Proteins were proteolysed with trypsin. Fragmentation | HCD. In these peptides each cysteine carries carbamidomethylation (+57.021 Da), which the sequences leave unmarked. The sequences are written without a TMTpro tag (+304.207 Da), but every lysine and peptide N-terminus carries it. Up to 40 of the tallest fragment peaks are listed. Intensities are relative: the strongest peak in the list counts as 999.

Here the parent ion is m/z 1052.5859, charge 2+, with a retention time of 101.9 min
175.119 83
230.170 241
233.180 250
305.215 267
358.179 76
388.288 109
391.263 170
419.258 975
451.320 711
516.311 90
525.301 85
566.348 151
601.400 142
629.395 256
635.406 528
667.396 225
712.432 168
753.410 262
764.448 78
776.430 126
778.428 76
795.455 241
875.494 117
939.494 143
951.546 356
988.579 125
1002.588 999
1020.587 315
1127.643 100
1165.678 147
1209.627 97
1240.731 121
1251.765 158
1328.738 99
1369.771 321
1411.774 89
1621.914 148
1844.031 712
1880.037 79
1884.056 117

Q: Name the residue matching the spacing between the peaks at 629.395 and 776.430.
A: Here the gap is 147.035, a match for methionine (M) with oxidation with its residue mass of 147.035.

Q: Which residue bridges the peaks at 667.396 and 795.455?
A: The gap is 128.059, which matches glutamine (Q), residue mass 128.059.

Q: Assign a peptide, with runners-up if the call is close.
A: NPLM(ox)YLTGVQTDK (0.99)

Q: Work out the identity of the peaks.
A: cleaved tag (305.22), internal PLM(ox) (358.18), a1+ (391.26), b1+ (419.26), y1+ (451.32), b2+ (516.31), y2+ (566.35), a3+ (601.40), b3+ (629.40), y3+ (667.40), b4-CH4SO+ (712.43), b4+ (776.43), y4-NH3+ (778.43), y4+ (795.46), b5-CH4SO+ (875.49), b5+ (939.49), y6+ (951.55), b6-CH4SO+ (988.58), p-CH4SO++ (1020.59), y8+ (1165.68), y9+ (1328.74), y10-CH4SO+ (1411.77), y12-CH4SO+ (1621.91)

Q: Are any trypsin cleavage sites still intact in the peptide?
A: No missed sites.

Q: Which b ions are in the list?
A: b1, b2, b3, b4 and b5.

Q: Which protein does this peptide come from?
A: Integrin alpha-2 (ITGA2, P17301, Homo sapiens), residues 1001 to 1013.

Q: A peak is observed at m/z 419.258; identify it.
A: m/z 419.258 is labelled b1+, which refers to the first residue (N), charge 1+.